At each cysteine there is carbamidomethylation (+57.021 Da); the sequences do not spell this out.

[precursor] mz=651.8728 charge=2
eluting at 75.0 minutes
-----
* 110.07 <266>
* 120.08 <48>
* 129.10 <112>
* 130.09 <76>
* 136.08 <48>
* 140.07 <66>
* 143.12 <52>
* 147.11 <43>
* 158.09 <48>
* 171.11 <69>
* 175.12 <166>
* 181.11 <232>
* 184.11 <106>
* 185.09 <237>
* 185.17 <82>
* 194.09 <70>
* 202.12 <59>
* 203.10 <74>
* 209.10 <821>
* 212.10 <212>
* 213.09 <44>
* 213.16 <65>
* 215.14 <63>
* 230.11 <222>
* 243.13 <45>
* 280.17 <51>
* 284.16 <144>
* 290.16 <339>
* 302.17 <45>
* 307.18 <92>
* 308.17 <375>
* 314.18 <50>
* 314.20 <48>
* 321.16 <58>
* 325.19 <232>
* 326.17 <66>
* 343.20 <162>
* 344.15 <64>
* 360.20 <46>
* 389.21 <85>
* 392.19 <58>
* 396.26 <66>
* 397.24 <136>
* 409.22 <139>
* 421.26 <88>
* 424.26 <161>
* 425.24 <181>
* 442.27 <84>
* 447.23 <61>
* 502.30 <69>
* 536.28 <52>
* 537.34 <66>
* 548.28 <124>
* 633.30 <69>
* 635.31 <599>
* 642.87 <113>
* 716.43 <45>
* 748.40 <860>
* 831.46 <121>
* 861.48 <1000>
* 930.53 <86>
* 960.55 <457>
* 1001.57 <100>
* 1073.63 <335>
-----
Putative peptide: QTLVILSTSGGAR (confidence 99%)
PTMs: none
Theoretical neutral mass: 1301.7303 Da
Share of listed intensity explained: 56%
Bonds covered: 9 of 12
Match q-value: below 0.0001
Protein: Acetyl-coenzyme A carboxylase carboxyl transferase subunit beta (accD, A0AAI8MPN7)
Organism: Helicobacter cinaedi
Residues the ladder does not order: Q1-T2, G10-A12
Fragment assignments: y1-NH3 = 158.09 | y1 = 175.12 | int(LV-CO) = 185.17 | a2 = 202.12 | b2-H2O = 212.10 | b2-NH3 = 213.09 | int(LV) = 213.16 | int(TL) = 215.14 | b2 = 230.11 | int(LST-H2O) = 284.16 | int(LST) = 302.17 | b3-H2O = 325.19 | b3-NH3 = 326.17 | b3 = 343.20 | y4 = 360.20 | b4-H2O = 424.26 | b4-NH3 = 425.24 | b4 = 442.27 | y5 = 447.23 | b5-H2O = 537.34 | y6 = 548.28 | y7 = 635.31 | p-H2O++ = 642.87 | y8 = 748.40 | y9 = 861.48 | y10 = 960.55 | y11 = 1073.63

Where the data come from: Biological source: Helicobacter cinaedi CCUG 18818 = ATCC BAA-847. Recorded for this sample: strain: ATCC BAA-847. Cleaved with trypsin. The mass spectrometer was Q Exactive HF.